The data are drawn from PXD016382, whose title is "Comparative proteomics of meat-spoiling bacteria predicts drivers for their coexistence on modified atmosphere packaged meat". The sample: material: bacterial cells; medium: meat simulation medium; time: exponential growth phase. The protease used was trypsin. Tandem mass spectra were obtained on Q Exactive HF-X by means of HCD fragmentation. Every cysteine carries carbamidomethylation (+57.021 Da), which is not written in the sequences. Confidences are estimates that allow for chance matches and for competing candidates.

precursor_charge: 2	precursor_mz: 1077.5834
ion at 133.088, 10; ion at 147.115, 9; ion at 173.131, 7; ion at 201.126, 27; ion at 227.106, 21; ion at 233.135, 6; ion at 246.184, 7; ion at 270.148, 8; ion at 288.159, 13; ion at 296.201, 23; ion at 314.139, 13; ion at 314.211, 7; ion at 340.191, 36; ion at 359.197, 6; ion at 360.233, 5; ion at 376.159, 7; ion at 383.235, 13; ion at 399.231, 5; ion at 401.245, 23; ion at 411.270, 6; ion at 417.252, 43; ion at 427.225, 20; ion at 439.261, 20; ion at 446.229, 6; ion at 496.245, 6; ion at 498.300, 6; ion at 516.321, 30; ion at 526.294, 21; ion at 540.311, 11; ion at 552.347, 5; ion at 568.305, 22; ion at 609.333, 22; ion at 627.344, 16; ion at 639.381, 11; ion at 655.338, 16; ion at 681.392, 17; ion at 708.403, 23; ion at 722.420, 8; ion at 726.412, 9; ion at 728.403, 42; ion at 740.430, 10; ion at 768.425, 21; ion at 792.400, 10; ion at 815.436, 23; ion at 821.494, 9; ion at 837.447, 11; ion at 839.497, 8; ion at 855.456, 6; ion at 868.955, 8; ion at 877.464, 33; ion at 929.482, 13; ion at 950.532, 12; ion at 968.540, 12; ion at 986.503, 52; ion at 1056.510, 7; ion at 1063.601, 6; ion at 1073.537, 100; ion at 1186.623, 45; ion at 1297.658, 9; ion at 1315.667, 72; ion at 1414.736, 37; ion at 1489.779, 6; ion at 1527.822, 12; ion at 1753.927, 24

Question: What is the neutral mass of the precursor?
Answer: With 1.00728 as the proton mass, (m/z − 1.00728) × 2 = 2153.152 Da.

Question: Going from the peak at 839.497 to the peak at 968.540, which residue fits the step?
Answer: Taking the difference yields 129.043, in agreement with glutamate (E), residue mass 129.043.

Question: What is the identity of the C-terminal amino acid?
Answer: Lysine [K].

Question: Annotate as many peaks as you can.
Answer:
147.115 → y1 +K
246.184 → y2 +V
360.233 → y3 +N
417.252 → y4 +G
516.321 → y5 +V
728.403 → y7 +PD
815.436 → y8 +S
929.482 → y9 +N
986.503 → y10 +G
1073.537 → y11 +S
1186.623 → y12 +I
1315.667 → y13 +E
1414.736 → y14 +V
1527.822 → y15 +L
1753.927 → y17 +PE
877.464 → y17²⁺
201.126 → b2 +IS
314.211 → b3 +I
401.245 → b4 +S
498.300 → b5 +P
627.344 → b6 +E
740.430 → b7 +L
839.497 → b8 +V
968.540 → b9 +E
1056.510 → y11-NH3
1297.658 → y13-H2O
868.955 → y17-NH3²⁺
296.201 → b3-H2O
383.235 → b4-H2O
609.333 → b6-H2O
722.420 → b7-H2O
821.494 → b8-H2O
950.532 → b9-H2O
173.131 → a2
227.106 → int PE
270.148 → int SIS-H2O
288.159 → int SIS
314.139 → int SPE
340.191 → int PEL
427.225 → int ISPE
439.261 → int PELV
568.305 → int PELVE
681.392 → int PELVEI

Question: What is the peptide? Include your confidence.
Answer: ISISPELVEISGNSPDVGNVK
How sure: 0.99

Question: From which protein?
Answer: Beta sliding clamp (dnaN, A0AAW8RG30, Carnobacterium divergens), residues 294 to 314; it is shared, with other genes numbering 1.